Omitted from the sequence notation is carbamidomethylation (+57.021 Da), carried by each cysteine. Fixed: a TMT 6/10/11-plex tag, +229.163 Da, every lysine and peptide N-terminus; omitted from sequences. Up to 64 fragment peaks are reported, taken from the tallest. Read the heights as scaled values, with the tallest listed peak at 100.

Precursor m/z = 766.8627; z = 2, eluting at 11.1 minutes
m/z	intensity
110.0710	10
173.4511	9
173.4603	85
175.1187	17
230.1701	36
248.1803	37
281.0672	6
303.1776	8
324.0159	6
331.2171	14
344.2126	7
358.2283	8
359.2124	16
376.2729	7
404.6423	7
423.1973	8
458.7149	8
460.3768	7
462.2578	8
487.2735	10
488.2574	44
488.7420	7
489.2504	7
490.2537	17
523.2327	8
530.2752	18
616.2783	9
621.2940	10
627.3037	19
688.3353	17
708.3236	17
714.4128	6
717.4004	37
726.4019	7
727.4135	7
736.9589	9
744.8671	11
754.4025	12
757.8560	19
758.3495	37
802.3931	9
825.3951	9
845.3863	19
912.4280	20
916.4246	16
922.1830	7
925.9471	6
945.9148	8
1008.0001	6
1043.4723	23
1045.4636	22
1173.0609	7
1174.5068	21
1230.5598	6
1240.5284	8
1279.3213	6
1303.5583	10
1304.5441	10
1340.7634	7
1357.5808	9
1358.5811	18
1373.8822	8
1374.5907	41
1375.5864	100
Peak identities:
  175.1187 y1 +R
  303.1776 y2 +Q
  488.2574 y4 +GQ
  688.3353 y6 +AE
  825.3951 y7 +H
  912.4280 y8 +S
  1043.4723 y9 +M
  1174.5068 y10 +M
  359.2124 b1 +E
  490.2537 b2 +M
  621.2940 b3 +M
  708.3236 b4 +S
  845.3863 b5 +H
  423.1973 b5++
  916.4246 b6 +A
  458.7149 b6++
  1045.4636 b7 +E
  523.2327 b7++
  331.2171 a1
  462.2578 a2
  757.8560 prec-H2O++
  758.3495 prec-NH3++
  110.0710 imm(H)
  230.1701 intact tag
ID: EMMSHAEGQQR
Estimated confidence: very high
Calculated monoisotopic mass: 1531.7074 Da | Precursor mass error: +2.2 ppm | Bonds covered: 9 of 10 | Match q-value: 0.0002 | Protein match: Oxysterol-binding protein-related protein 11 (OSBPL11, Q9BXB4) | Taxon: Homo sapiens | Precursor neutral mass: 1531.711 Da

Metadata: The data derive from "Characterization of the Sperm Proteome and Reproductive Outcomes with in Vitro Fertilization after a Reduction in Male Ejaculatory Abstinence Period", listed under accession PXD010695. Taxon: Homo sapiens. Conditions of this sample: material: sperm from semen; clinical group: normal. Cleaved with trypsin. Instrument: Orbitrap Fusion, HCD.